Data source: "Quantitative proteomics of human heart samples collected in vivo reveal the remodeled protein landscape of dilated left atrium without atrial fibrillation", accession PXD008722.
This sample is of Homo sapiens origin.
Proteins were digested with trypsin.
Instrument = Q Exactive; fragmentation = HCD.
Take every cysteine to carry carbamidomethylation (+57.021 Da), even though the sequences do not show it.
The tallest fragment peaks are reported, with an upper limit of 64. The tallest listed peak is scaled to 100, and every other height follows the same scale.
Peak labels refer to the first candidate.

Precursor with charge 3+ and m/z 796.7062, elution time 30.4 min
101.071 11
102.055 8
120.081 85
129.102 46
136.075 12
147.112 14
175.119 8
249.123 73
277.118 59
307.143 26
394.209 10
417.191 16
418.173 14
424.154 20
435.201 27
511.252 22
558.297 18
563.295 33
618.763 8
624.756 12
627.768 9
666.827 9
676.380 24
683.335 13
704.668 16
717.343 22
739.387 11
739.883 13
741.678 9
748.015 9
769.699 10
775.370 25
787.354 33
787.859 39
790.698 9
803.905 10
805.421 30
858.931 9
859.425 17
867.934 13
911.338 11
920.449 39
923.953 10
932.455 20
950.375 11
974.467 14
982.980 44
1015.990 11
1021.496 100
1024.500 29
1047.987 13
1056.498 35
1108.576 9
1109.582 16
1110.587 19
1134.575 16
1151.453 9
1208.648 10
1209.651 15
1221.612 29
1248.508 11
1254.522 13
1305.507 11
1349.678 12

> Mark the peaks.
  147.112 y_1
  307.143 y_2
  435.201 y_3
  563.295 y_4
  676.380 y_5
  805.421 y_6
  920.449 y_7
  1021.496 y_8
  511.252 y_8^2
  1134.575 y_9
  1221.612 y_10
  1349.678 y_11
  739.387 y_12^2
  803.905 y_13^2
  867.934 y_14^2
  932.455 y_15^2
  982.980 y_16^2
  1056.498 y_17^2
  704.668 y_17^3
  277.118 b_2
  424.154 b_3
  911.338 b_7
  1254.522 b_10
  627.768 b_10^2
  129.102 y_1-H2O
  417.191 y_3-H2O
  418.173 y_3-NH3
  394.209 y_6-H2O^2
  666.827 y_11-NH3^2
  858.931 y_14-H2O^2
  859.425 y_14-NH3^2
  974.467 y_16-NH3^2
  1024.500 y_17-CH4SO^2
  1047.987 y_17-NH3^2
  618.763 b_10-H2O^2
  249.123 a_2
  775.370 precursor-CH4SO^3
  790.698 precursor-H2O^3
  101.071 imm Q
  102.055 imm E
  120.081 imm F
  739.883 y_12^2+i

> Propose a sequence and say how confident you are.
FEM[+15.9949]TEQEKQSITDELKQCK (almost certain, 99%)